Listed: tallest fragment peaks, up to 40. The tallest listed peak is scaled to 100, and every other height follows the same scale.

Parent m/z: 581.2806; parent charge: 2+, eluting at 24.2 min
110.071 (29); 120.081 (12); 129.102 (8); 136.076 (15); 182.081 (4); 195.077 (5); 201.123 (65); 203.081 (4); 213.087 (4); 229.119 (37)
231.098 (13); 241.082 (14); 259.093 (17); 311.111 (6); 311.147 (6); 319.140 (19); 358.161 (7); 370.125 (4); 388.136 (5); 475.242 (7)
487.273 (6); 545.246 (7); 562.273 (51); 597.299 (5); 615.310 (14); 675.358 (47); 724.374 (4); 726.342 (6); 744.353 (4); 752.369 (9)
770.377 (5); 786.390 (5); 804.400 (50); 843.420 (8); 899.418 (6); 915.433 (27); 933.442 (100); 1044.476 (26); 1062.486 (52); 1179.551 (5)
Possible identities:
1. VEEEISRHY	99%
PTMs: none
Calculated mass: 1160.5462 Da
Backbone bonds with an ion: 8 of 8
Residues the ladder does not order: none
Fragment annotation:
y7 933.44
a2 201.12
y8 1062.49
y4 562.27
y6 804.40
y5 675.36
b2 229.12
H immonium 110.07
y7-H2O 915.43
y8-H2O 1044.48
y2 319.14
internal EE 259.09
Y immonium 136.08
internal EE-H2O 241.08
internal EE-CO 231.10
b7 843.42
y4-NH3 545.25
y3 475.24
b3 358.16
internal EEE 388.14
y6-H2O 786.39
internal EEE-H2O 370.13
y1 182.08

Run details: The sample derives from Homo sapiens. Sample conditions: material: lung tumor tissue; clinical group: non-small cell lung carcinoma; extract: MHC class I immunoprecipitation (W6/32), eluted peptides. Undigested sample; no protease applied. MS instrument: orbitrap.